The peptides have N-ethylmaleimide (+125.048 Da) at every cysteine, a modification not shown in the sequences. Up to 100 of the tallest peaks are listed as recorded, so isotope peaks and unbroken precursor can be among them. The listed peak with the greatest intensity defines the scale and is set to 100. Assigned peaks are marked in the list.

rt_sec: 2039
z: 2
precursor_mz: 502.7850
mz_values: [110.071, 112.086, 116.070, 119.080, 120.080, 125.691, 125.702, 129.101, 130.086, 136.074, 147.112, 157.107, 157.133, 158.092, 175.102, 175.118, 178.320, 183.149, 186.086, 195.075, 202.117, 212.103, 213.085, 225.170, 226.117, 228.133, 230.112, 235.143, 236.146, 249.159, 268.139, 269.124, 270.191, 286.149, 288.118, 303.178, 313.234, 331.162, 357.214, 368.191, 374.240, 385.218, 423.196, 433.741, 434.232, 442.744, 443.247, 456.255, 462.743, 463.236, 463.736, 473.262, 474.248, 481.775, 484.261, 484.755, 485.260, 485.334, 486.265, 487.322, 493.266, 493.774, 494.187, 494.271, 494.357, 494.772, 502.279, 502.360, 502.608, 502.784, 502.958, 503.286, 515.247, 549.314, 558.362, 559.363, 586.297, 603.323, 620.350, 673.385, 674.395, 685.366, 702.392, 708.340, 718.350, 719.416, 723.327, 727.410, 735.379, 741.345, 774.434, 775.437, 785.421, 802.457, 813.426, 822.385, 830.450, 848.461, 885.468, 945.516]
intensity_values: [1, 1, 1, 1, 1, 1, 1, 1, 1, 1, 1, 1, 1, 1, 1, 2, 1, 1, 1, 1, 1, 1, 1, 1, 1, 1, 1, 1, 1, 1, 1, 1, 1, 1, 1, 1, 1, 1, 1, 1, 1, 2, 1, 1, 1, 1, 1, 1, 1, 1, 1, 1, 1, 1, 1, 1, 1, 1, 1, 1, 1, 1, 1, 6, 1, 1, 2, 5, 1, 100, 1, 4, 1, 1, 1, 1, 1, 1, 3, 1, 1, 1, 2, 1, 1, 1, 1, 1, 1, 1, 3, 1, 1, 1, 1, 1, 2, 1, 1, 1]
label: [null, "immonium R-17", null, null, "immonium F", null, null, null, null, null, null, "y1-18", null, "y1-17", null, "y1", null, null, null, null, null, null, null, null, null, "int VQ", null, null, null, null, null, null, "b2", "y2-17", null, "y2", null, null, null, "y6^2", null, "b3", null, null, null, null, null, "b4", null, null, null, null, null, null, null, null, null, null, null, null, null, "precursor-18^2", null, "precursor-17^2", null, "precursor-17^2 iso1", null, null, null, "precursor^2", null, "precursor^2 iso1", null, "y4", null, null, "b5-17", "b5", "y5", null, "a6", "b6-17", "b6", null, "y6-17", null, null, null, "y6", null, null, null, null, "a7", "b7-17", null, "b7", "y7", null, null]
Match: RLDAFVQR
ID confidence: 99%
Not ruled out: n/a
Formula: C44H73N15O12 | Precursor error: -0.9 ppm | Explained intensity: 82% | Bond coverage: 7 of 7 | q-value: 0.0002 | Neutral mass: 1003.555 Da

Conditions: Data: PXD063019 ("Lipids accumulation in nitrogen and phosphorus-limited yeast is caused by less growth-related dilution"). The study's record names Yarrowia lipolytica and Rhodotorula toruloides. Experimental condition: strain: IFO0880; material: cells; method: label-free data-dependent acquisition, Orbitrap Fusion Lumos. Digestion of the proteins employed trypsin. Fragmentation technique: HCD.